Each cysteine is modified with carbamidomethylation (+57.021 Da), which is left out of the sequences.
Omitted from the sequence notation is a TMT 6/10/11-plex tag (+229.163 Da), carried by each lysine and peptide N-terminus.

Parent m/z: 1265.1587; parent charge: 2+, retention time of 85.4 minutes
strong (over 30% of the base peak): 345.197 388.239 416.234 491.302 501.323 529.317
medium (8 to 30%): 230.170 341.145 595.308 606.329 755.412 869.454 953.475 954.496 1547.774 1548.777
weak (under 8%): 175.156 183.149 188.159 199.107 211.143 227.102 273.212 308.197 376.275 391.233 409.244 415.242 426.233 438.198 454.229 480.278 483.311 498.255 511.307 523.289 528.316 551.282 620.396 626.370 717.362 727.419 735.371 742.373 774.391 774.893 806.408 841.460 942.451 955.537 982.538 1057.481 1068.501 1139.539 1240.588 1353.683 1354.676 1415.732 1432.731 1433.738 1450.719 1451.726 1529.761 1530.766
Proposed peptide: DAIPENLPPLTADFAEDKD, probability 0.99
PTMs: only the fixed ones
Chemical formula: C107[13C]8H179N23[15N]2O38
Calculated mass: 2528.3052 Da
Share of listed intensity explained: 91%
Bond coverage: 17 of 18
From protein: Albumin (ALB, P02769)
Residues: 319-337
Termini: one end was not made by the enzyme
Residues the ladder does not order: K18-D19
Marked peaks:
b2 416.23
b3 529.32
b1 345.20
a2 388.24
y2 491.30
a3 501.32
cleaved tag 230.17
b6 869.45
y12 iso1 1548.78
int(PEN) 341.15
y6 953.48
y12 1547.77
b5 755.41
int(PPLTAD) 595.31
y3 606.33
b7 982.54
y11 iso1 1451.73
y5 806.41
y4 735.37
int(PE) 227.10
y12(2+) iso1 774.89
y11 1450.72
y7 1068.50
a6 841.46
int(LPP) 308.20
y9 1240.59
y12(2+) 774.39
y8 1139.54
int(IPEN) 454.23
int(PPLT) 409.24
int(PLTAD) 498.26
b3-H2O 511.31
y12-H2O iso1 1530.77
b4 626.37
int(IP) 211.14
a5 727.42
int(PENLP) 551.28
int(PE-CO) 199.11
int(PPLTA) 480.28
y10 iso1 1354.68
int(IP-CO) 183.15
y12-H2O 1529.76
y4-H2O 717.36
y10 1353.68

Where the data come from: Species listed for the study: Homo sapiens and Mus musculus. Proteolysis: trypsin. Fragmentation = HCD.